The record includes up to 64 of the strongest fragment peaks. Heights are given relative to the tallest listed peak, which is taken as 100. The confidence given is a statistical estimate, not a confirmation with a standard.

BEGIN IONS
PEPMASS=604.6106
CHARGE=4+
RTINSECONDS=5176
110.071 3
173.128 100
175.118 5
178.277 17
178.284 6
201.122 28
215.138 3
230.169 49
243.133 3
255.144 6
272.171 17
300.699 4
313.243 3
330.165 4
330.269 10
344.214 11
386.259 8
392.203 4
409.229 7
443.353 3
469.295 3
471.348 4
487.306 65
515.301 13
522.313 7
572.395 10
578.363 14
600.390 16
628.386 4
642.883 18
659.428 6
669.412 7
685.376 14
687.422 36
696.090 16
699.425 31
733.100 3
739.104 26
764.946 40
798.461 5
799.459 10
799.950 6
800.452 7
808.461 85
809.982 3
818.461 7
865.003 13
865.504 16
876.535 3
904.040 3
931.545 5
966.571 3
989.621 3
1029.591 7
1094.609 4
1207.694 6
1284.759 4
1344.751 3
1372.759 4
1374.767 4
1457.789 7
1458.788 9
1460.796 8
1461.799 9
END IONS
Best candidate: SIEK(+229.16)ISMLEK(+229.16)IYIHPR 0.99
Elemental formula: C105[13C]8H189N25[15N]2O28S; Error: +0.3 ppm; Bond coverage: 14 of 15; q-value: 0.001; Measured neutral mass: 2414.413 Da
Ion assignments: 110.071 -> immonium H, 173.128 -> a2, 175.118 -> y1, 201.122 -> b2, 215.138 -> IE-CO internal, 230.169 -> cleaved tag, 243.133 -> IE internal, 255.144 -> y2-NH3, 272.171 -> y2, 330.165 -> b3, 344.214 -> b4²⁺, 392.203 -> y3-NH3, 409.229 -> y3, 443.353 -> K(+229.16)I-CO internal, 469.295 -> EK(+229.16)-H2O internal, 471.348 -> K(+229.16)I internal, 487.306 -> EK(+229.16) internal, 522.313 -> y4, 578.363 -> y7²⁺, 600.390 -> IEK(+229.16) internal, 642.883 -> y8²⁺, 659.428 -> a4, 669.412 -> b4-H2O, 685.376 -> y5, 687.422 -> b4, 696.090 -> y13³⁺, 699.425 -> y9²⁺, 739.104 -> y14³⁺, 764.946 -> y10²⁺, 798.461 -> y6, 799.459 -> y11-H2O²⁺, 799.950 -> y11-NH3²⁺, 800.452 -> y11-NH3²⁺ M+1, 808.461 -> y11²⁺, 865.003 -> y12²⁺, 865.504 -> y12²⁺ M+1, 1284.759 -> y8

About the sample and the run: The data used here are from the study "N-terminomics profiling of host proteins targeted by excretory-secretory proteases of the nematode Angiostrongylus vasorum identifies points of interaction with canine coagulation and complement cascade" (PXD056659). Species listed for the study: Canis lupus familiaris and Angiostrongylus vasorum. Conditions of this sample: material: serum; health: healthy; tmt channels: Angiostrongylus vasorum ESP-treated and PBS control, 5 dogs each; extract: post-polymer N-terminal peptides (TAILS). The proteins had been digested by trypsin. The measurements used Orbitrap Fusion Lumos as the mass spectrometer and HCD for fragmentation.